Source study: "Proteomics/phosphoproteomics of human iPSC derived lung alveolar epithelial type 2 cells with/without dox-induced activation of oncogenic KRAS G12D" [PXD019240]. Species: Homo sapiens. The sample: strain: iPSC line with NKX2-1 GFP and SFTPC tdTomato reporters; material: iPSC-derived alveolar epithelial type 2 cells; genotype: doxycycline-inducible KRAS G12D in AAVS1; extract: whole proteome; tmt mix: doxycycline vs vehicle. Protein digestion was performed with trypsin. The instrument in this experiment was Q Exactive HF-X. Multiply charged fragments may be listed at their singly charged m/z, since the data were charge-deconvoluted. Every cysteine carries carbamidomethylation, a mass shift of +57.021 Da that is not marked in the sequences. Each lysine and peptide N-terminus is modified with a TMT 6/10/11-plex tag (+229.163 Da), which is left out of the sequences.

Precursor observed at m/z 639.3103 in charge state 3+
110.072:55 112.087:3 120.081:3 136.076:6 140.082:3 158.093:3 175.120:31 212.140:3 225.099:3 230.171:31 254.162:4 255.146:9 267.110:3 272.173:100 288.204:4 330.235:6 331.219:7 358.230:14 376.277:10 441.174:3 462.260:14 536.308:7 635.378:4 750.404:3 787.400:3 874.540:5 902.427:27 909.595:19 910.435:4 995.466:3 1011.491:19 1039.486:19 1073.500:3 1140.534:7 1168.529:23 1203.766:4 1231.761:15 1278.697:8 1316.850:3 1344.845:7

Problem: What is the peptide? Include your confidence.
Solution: TMPGGNDHEIFTDPR - firm, 99%

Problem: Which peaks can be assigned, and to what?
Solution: y1 +R = 175.120; y2 +P = 272.173; b1 +T = 331.219; b2 +M = 462.260; b6 = 787.400; b7 +D = 902.427; b8 +H = 1039.486; b9 +E = 1168.529; y1-NH3 = 158.093; y2-H2O = 254.162; y2-NH3 = 255.146; a8 = 1011.491; a9 = 1140.534; HE internal = 267.110; PGGND internal = 441.174; immonium H = 110.072; immonium R-NH3 = 112.087; immonium F = 120.081; cleaved tag = 230.171

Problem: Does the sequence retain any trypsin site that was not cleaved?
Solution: There are none.

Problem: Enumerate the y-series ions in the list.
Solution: y1 and y2.